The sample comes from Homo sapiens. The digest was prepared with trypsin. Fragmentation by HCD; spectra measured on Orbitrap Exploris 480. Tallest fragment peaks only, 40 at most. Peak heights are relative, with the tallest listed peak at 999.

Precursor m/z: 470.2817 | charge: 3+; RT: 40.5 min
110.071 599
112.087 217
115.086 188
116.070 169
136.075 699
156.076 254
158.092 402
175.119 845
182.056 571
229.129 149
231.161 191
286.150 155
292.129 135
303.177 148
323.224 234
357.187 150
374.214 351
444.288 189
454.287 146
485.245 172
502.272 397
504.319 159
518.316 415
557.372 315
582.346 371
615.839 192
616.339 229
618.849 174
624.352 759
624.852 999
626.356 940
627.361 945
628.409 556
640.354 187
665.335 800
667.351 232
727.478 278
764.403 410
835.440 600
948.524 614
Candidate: [TMTpro]-RLAVYQAGAR
P(correct): 99%
Other candidates: nothing close
Modified residues: a TMTpro tag on the N-terminus
Chemical formula: C56[13C]7H106N18[15N]2O16
Precursor error: -2.7 ppm
Share of listed intensity explained: 56%
Bond coverage: 9 of 9
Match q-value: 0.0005
Source protein: Apolipoprotein E (APOE, P02649)
Position in protein: 176-185
Precursor neutral mass: 1407.823 Da
Stretches of unproven order: none
Marked peaks: 175.12 is y1, 665.34 is y6, 136.08 is immonium Y, 948.52 is y9, 835.44 is y8, 628.41 is b3-NH3, 518.32 is b6 2+, 764.40 is y7, 158.09 is y1-NH3, 502.27 is y5, 582.35 is b8 2+, 374.21 is y4, 557.37 is b2-NH3, 727.48 is b4-NH3, 323.22 is b3 2+, 112.09 is immonium R-NH3, 231.16 is b1 2+, 485.25 is y5-NH3, 286.15 is y3-NH3, 357.19 is y4-NH3, 229.13 is y2-NH3, 303.18 is y3, 454.29 is b5 2+, 292.13 is YQ internal